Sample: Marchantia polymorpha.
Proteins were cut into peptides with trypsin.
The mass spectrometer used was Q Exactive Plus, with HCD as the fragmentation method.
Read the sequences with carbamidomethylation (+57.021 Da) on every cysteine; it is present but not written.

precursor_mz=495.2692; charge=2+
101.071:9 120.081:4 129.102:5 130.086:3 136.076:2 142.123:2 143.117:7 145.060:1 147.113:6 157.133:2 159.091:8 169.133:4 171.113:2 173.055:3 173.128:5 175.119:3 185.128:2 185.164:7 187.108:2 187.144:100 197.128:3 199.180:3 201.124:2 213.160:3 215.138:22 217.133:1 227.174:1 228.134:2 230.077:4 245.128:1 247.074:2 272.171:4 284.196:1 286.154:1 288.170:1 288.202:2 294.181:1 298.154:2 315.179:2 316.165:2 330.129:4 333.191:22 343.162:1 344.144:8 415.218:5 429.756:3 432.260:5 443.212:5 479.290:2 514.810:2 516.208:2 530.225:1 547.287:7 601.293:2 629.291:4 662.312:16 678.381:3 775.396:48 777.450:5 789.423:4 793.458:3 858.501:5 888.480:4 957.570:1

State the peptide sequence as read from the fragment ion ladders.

Neutral mass 988.524 Da (precursor m/z 495.2692, 2+).

y series read C-terminus first; origin at water plus a proton (19.018):
y1 147.113: +128.095 = K
y2 333.191: +186.078 = W
y3 432.260: +99.069 = V
y4 547.287: +115.027 = D
y5 662.312: +115.025 = D
y6 775.396: +113.084 = L/I
y7 888.480: +113.084 = L/I
Last y ion to whole peptide (MH+): 101.05 = T

Spectrum assigned to TLIDDVWK (calc. 988.523 Da). Telling L from I takes more than these masses.

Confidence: secure
Explained peaks:
129.102	y1-H2O
130.086	y1-NH3
147.113	y1
159.091	imm. W
187.144	a2
197.128	b2-H2O
199.180	internal LI-CO
215.138	b2
227.174	internal LI
286.154	internal VW
315.179	y2-H2O
316.165	y2-NH3
330.129	internal DDV
333.191	y2
344.144	internal IDD
432.260	y3
443.212	internal IDDV
516.208	internal DDVW
547.287	y4
662.312	y5
775.396	y6
888.480	y7